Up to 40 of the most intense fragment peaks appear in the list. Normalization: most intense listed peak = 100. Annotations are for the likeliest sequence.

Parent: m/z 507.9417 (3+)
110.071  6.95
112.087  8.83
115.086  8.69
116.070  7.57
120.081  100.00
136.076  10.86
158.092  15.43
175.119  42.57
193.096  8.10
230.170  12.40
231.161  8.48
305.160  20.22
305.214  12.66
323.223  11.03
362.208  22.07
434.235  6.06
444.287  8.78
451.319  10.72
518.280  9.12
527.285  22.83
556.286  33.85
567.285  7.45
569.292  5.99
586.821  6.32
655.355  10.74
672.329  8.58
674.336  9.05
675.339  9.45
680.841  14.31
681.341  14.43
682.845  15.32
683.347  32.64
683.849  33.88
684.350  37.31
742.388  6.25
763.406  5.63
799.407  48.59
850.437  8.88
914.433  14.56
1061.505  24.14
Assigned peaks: y1 +R (175.119), y4 +SFF (556.286), y5 +V (655.355), y6 +S (742.388), y7 +G (799.407), y8 +N[Deamidated] (914.433), y9 +F (1061.505), b1++ +[TMTpro]-R (231.161), b3++ +FN[Deamidated] (362.208), b5++ +GS (434.235), b7++ +VS (527.285), y1-NH3 (158.092), y2-NH3 (305.160), b4-NH3 (763.406), b5-NH3 (850.437), b7-H2O++ (518.280), imm(R-NH3) (112.087), imm(F) (120.081), whole tag (305.214)
First choice: [TMTpro]-RFN[Deamidated]GSVSFFR
Chance of being right: 99%
Other candidates: n/a
Modified residues: a TMTpro tag on the N-terminus and deamidation on N3; Elemental formula: C64[13C]7H105N17[15N]2O18; Error: -1.8 ppm; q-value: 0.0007; Protein: Microfibril-associated glycoprotein 4 (MFAP4, P55083); Taxon: Homo sapiens; Precursor neutral mass: 1520.803 Da; Residues the ladder does not order: none

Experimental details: Sample source (organism): Homo sapiens. Cleavage enzyme: trypsin. MS/MS on Orbitrap Exploris 480, fragmentation by HCD.